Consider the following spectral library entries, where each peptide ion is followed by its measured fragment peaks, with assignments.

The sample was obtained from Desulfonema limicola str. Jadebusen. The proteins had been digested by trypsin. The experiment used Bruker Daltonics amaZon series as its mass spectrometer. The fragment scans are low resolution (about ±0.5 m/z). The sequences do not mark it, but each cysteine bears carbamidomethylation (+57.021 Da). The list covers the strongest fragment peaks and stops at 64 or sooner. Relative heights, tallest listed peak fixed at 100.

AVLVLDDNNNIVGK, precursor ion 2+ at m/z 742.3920
Masse 733.7, Int. 100 <prec-H2O^2>;
Masse 1280.9, Int. 89 <b12>;
Masse 303.2, Int. 82 <y3>;
Masse 1181.7, Int. 81 <b11>;
Masse 204.1, Int. 39 <y2>;
Masse 988.5, Int. 29 <y9>;
Masse 1448.8, Int. 29;
Masse 576.3, Int. 23;
Masse 873.6, Int. 23 <y8>;
Masse 496.4, Int. 23 <b5>;
Masse 1164.9, Int. 23;
Masse 612.7, Int. 20;
Masse 530.4, Int. 18 <y5>;
Masse 284.0, Int. 18 <b3>;
Masse 954.4, Int. 17 <b9>;
Masse 1263.7, Int. 16 <b12-NH3>;
Masse 1264.9, Int. 14 <b12-NH3 13C>;
Masse 758.6, Int. 12 <y7>;
Masse 730.8, Int. 12;
Masse 819.0, Int. 12;
Masse 657.8, Int. 11 <y12^2>;
Masse 1101.7, Int. 11 <y10>;
Masse 186.2, Int. 11 <y2-H2O>;
Masse 484.3, Int. 10;
Masse 1102.5, Int. 10;
Masse 720.8, Int. 10;
Masse 649.2, Int. 10;
Masse 416.2, Int. 9 <y4>;
Masse 608.2, Int. 9;
Masse 601.3, Int. 9;
Masse 433.1, Int. 8;
Masse 369.3, Int. 8;
Masse 823.8, Int. 7;
Masse 765.6, Int. 7;
Masse 540.4, Int. 6;
Masse 1279.6, Int. 6;
Masse 346.0, Int. 6;
Masse 691.2, Int. 6;
Masse 1337.9, Int. 6 <b13>;
Masse 1755.0, Int. 5;
Masse 593.2, Int. 5;
Masse 600.9, Int. 5 <y11^2>;
Masse 1006.6, Int. 5;
Masse 1084.6, Int. 5 <y10-NH3>;
Masse 397.3, Int. 4;
Masse 645.8, Int. 4;
Masse 868.6, Int. 4;
Masse 611.8, Int. 4;
Masse 1263.0, Int. 4;
Masse 1340.0, Int. 4;
Masse 965.6, Int. 4;
Masse 936.6, Int. 4 <b9-H2O>;
Masse 449.2, Int. 4;
Masse 1092.8, Int. 4;
Masse 644.5, Int. 4 <y6>;
Masse 2089.0, Int. 3;
Masse 240.4, Int. 3;
Masse 846.6, Int. 3;
Masse 1201.9, Int. 3;
Masse 719.4, Int. 3;
Masse 333.6, Int. 3;
Masse 1200.4, Int. 3;
Masse 1136.8, Int. 3;
Masse 1165.5, Int. 3
ID confidence: almost certain, 99%

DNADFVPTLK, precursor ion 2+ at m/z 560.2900
Masse 458.4, Int. 100 <y4>;
Masse 1101.7, Int. 59;
Masse 662.4, Int. 54 <b6>;
Masse 557.5, Int. 40 <y5>;
Masse 819.6, Int. 36 <y7>;
Masse 645.4, Int. 34 <b6-NH3>;
Masse 704.6, Int. 29 <y6>;
Masse 890.6, Int. 23 <y8>;
Masse 230.0, Int. 21 <b2>;
Masse 416.2, Int. 21 <b4>;
Masse 542.1, Int. 17;
Masse 301.1, Int. 12 <b3>;
Masse 212.0, Int. 9 <b2-H2O>;
Masse 546.3, Int. 8 <b5-NH3>;
Masse 644.4, Int. 8 <b6-H2O>;
Masse 399.2, Int. 7 <b4-NH3>;
Masse 627.4, Int. 6;
Masse 398.2, Int. 6 <b4-H2O>;
Masse 440.5, Int. 4 <y4-H2O>;
Masse 528.2, Int. 4;
Masse 545.5, Int. 3;
Masse 147.2, Int. 3 <y1>;
Masse 599.4, Int. 3;
Masse 503.4, Int. 2;
Masse 843.6, Int. 2 <b8-NH3>;
Masse 1078.1, Int. 2;
Masse 231.6, Int. 2;
Masse 446.2, Int. 2;
Masse 974.6, Int. 2;
Masse 973.5, Int. 2;
Masse 600.2, Int. 2;
Masse 381.1, Int. 2;
Masse 651.4, Int. 2;
Masse 964.2, Int. 2;
Masse 629.0, Int. 2;
Masse 548.2, Int. 2;
Masse 283.0, Int. 2;
Masse 617.1, Int. 2;
Masse 186.0, Int. 1;
Masse 195.0, Int. 1;
Masse 235.2, Int. 1;
Masse 581.2, Int. 1;
Masse 578.5, Int. 1;
Masse 994.2, Int. 1;
Masse 617.4, Int. 1;
Masse 1066.2, Int. 1;
Masse 535.3, Int. 1;
Masse 1079.8, Int. 1;
Masse 529.2, Int. 1;
Masse 1128.7, Int. 1;
Masse 1041.0, Int. 1;
Masse 184.6, Int. 1;
Masse 469.0, Int. 1;
Masse 448.6, Int. 1;
Masse 255.2, Int. 1;
Masse 759.4, Int. 1;
Masse 555.4, Int. 1;
Masse 327.0, Int. 1
ID confidence: almost certain, 99%

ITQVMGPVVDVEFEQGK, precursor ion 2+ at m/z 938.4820
Masse 1303.8, Int. 100 <y12>;
Masse 1246.8, Int. 78 <y11>;
Masse 925.6, Int. 39 <b9>;
Masse 1050.6, Int. 36 <y9>;
Masse 573.4, Int. 34 <b5>;
Masse 1434.9, Int. 31 <y13>;
Masse 630.4, Int. 30 <b6>;
Masse 951.5, Int. 28 <y8>;
Masse 930.5, Int. 26;
Masse 1248.9, Int. 24;
Masse 737.5, Int. 21 <y6>;
Masse 608.5, Int. 20 <y5>;
Masse 832.1, Int. 19;
Masse 613.5, Int. 17 <b6-NH3>;
Masse 1664.0, Int. 16;
Masse 556.4, Int. 14 <b5-NH3>;
Masse 836.4, Int. 12 <y7>;
Masse 1268.8, Int. 12 <b12>;
Masse 1041.7, Int. 12;
Masse 826.5, Int. 12 <b8>;
Masse 1139.9, Int. 12 <b11>;
Masse 1672.9, Int. 12 <b15>;
Masse 920.5, Int. 12;
Masse 461.3, Int. 11 <y4>;
Masse 1533.8, Int. 10 <y14>;
Masse 443.4, Int. 9 <y4-H2O>;
Masse 1545.9, Int. 9;
Masse 1415.9, Int. 9 <b13>;
Masse 882.9, Int. 9;
Masse 1040.7, Int. 8 <b10>;
Masse 894.6, Int. 7;
Masse 343.2, Int. 7 <b3>;
Masse 442.3, Int. 7 <b4>;
Masse 498.4, Int. 6;
Masse 595.3, Int. 6;
Masse 332.3, Int. 5 <y3>;
Masse 1224.1, Int. 5;
Masse 325.2, Int. 5 <b3-H2O>;
Masse 538.3, Int. 5;
Masse 907.6, Int. 5 <b9-H2O>;
Masse 866.0, Int. 5;
Masse 2612.6, Int. 4;
Masse 555.4, Int. 4 <b5-H2O>;
Masse 627.8, Int. 4;
Masse 480.4, Int. 4;
Masse 719.5, Int. 4 <y6-H2O>;
Masse 512.4, Int. 3;
Masse 1121.8, Int. 3 <b11-H2O>;
Masse 460.3, Int. 3;
Masse 1848.7, Int. 3;
Masse 1249.7, Int. 3;
Masse 545.4, Int. 3 <a5>;
Masse 768.5, Int. 3;
Masse 1204.1, Int. 3;
Masse 425.2, Int. 3 <b4-NH3>;
Masse 934.2, Int. 3;
Masse 3053.0, Int. 3;
Masse 1143.4, Int. 2;
Masse 1023.7, Int. 2 <b10-NH3>;
Masse 537.5, Int. 2;
Masse 2130.2, Int. 2;
Masse 416.2, Int. 2;
Masse 624.3, Int. 2;
Masse 231.0, Int. 2
ID confidence: almost certain, 99%

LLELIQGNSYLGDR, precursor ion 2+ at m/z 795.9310
Masse 702.5, Int. 100;
Masse 881.4, Int. 94 <y8>;
Masse 787.5, Int. 72;
Masse 710.5, Int. 67 <b6 or y6>;
Masse 785.8, Int. 47;
Masse 1574.7, Int. 44;
Masse 887.4, Int. 40;
Masse 934.6, Int. 37;
Masse 1010.6, Int. 36;
Masse 582.3, Int. 36 <b5>;
Masse 1153.6, Int. 33;
Masse 1009.5, Int. 31 <y9>;
Masse 871.2, Int. 30;
Masse 656.5, Int. 29;
Masse 435.4, Int. 29;
Masse 680.2, Int. 28;
Masse 852.2, Int. 28;
Masse 1545.8, Int. 27;
Masse 789.0, Int. 26;
Masse 558.3, Int. 26;
Masse 778.8, Int. 26;
Masse 674.1, Int. 25 <y12-H2O^2>;
Masse 767.6, Int. 25 <b7>;
Masse 3158.6, Int. 23;
Masse 404.3, Int. 23;
Masse 869.4, Int. 22;
Masse 830.6, Int. 22;
Masse 922.3, Int. 21;
Masse 1041.6, Int. 21;
Masse 591.8, Int. 20;
Masse 491.8, Int. 19;
Masse 992.4, Int. 19 <y9-NH3>;
Masse 1078.2, Int. 18;
Masse 990.8, Int. 18;
Masse 664.7, Int. 18;
Masse 824.6, Int. 18 <y7>;
Masse 469.3, Int. 17 <b4>;
Masse 460.3, Int. 17 <y4>;
Masse 564.8, Int. 16;
Masse 1118.4, Int. 16;
Masse 1085.6, Int. 16;
Masse 739.4, Int. 16 <y13^2 or a7>;
Masse 918.6, Int. 16;
Masse 882.1, Int. 15;
Masse 863.6, Int. 14 <b8-H2O>;
Masse 1366.0, Int. 14;
Masse 554.4, Int. 13 <a5>;
Masse 776.4, Int. 13;
Masse 623.6, Int. 13 <y5>;
Masse 981.4, Int. 13;
Masse 722.8, Int. 12;
Masse 1036.4, Int. 12;
Masse 951.6, Int. 12 <b9-NH3>;
Masse 1022.6, Int. 12;
Masse 371.0, Int. 12;
Masse 894.6, Int. 11;
Masse 758.4, Int. 11;
Masse 304.2, Int. 11;
Masse 755.7, Int. 11;
Masse 1131.8, Int. 11 <b10>;
Masse 322.4, Int. 11;
Masse 910.0, Int. 11;
Masse 1042.8, Int. 10;
Masse 956.4, Int. 10
ID confidence: almost certain, 99%

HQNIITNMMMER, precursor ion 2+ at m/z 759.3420
Masse 749.5, Int. 100;
Masse 1252.8, Int. 52 <y10>;
Masse 742.3, Int. 43;
Masse 852.3, Int. 39;
Masse 912.5, Int. 38 <y7>;
Masse 750.9, Int. 31;
Masse 840.6, Int. 30;
Masse 1138.8, Int. 29 <y9>;
Masse 247.9, Int. 29;
Masse 753.2, Int. 23;
Masse 734.4, Int. 21;
Masse 1711.0, Int. 20;
Masse 691.5, Int. 19;
Masse 920.6, Int. 17;
Masse 737.1, Int. 16;
Masse 927.2, Int. 16;
Masse 435.3, Int. 15 <y3>;
Masse 493.3, Int. 15 <b4>;
Masse 693.4, Int. 14;
Masse 858.4, Int. 12;
Masse 1026.6, Int. 12;
Masse 266.2, Int. 12 <b2>;
Masse 645.2, Int. 12;
Masse 682.3, Int. 11;
Masse 697.7, Int. 11;
Masse 1342.2, Int. 10;
Masse 565.4, Int. 10;
Masse 1124.4, Int. 10;
Masse 220.2, Int. 10;
Masse 953.4, Int. 9;
Masse 1025.6, Int. 9 <y8>;
Masse 1109.4, Int. 9;
Masse 786.5, Int. 8;
Masse 741.3, Int. 8;
Masse 1365.8, Int. 8;
Masse 447.4, Int. 8;
Masse 1381.0, Int. 8 <y11>;
Masse 606.6, Int. 8 <b5>;
Masse 724.8, Int. 8;
Masse 690.9, Int. 8 <y11^2>;
Masse 924.0, Int. 8;
Masse 715.6, Int. 8;
Masse 682.0, Int. 7 <y11-H2O^2>;
Masse 375.3, Int. 7;
Masse 427.0, Int. 7;
Masse 948.6, Int. 7;
Masse 390.4, Int. 7;
Masse 811.4, Int. 7 <y6>;
Masse 572.4, Int. 7;
Masse 847.6, Int. 7;
Masse 644.6, Int. 7;
Masse 1134.2, Int. 7;
Masse 465.4, Int. 6 <a4>;
Masse 885.0, Int. 6;
Masse 1020.2, Int. 6;
Masse 1686.2, Int. 6;
Masse 945.4, Int. 6;
Masse 755.6, Int. 6
ID confidence: almost certain, 99%

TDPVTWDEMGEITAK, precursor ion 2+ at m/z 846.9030
Masse 739.0, Int. 100 <y13^2>;
Masse 739.4, Int. 45;
Masse 873.1, Int. 44;
Masse 900.7, Int. 36;
Masse 993.7, Int. 29 <y9>;
Masse 873.6, Int. 26;
Masse 799.6, Int. 24;
Masse 837.0, Int. 23;
Masse 618.5, Int. 20 <y6>;
Masse 432.5, Int. 18 <y4>;
Masse 1374.8, Int. 16 <b12>;
Masse 319.3, Int. 16 <y3>;
Masse 838.6, Int. 16;
Masse 700.5, Int. 15 <b6>;
Masse 1280.8, Int. 15 <y11>;
Masse 413.3, Int. 15 <b4>;
Masse 1261.8, Int. 15 <b11>;
Masse 514.4, Int. 12 <b5>;
Masse 1075.8, Int. 12 <b9>;
Masse 878.6, Int. 11 <y8>;
Masse 1179.8, Int. 11 <y10>;
Masse 791.6, Int. 10;
Masse 730.4, Int. 8;
Masse 987.5, Int. 7;
Masse 893.5, Int. 7;
Masse 663.8, Int. 7;
Masse 913.0, Int. 6;
Masse 1156.4, Int. 6;
Masse 816.4, Int. 6;
Masse 742.4, Int. 6;
Masse 914.6, Int. 5;
Masse 2143.8, Int. 5;
Masse 1243.8, Int. 5 <b11-H2O>;
Masse 546.2, Int. 5;
Masse 830.6, Int. 5;
Masse 899.7, Int. 5;
Masse 1529.6, Int. 5;
Masse 874.8, Int. 5;
Masse 218.1, Int. 5;
Masse 331.2, Int. 5;
Masse 926.4, Int. 4;
Masse 877.6, Int. 4;
Masse 1360.4, Int. 4;
Masse 1477.6, Int. 4;
Masse 855.6, Int. 4;
Masse 1014.7, Int. 4;
Masse 1121.8, Int. 4;
Masse 682.5, Int. 4 <b6-H2O>;
Masse 944.7, Int. 4 <b8>;
Masse 1180.8, Int. 4 <y10 13C>;
Masse 1244.8, Int. 4 <b11-H2O 13C>;
Masse 1273.8, Int. 4;
Masse 823.2, Int. 4;
Masse 871.1, Int. 4;
Masse 1750.1, Int. 4;
Masse 1360.8, Int. 4;
Masse 789.0, Int. 4;
Masse 600.4, Int. 3;
Masse 1247.6, Int. 3;
Masse 1546.7, Int. 3;
Masse 707.8, Int. 3;
Masse 884.0, Int. 3
ID confidence: almost certain, 99%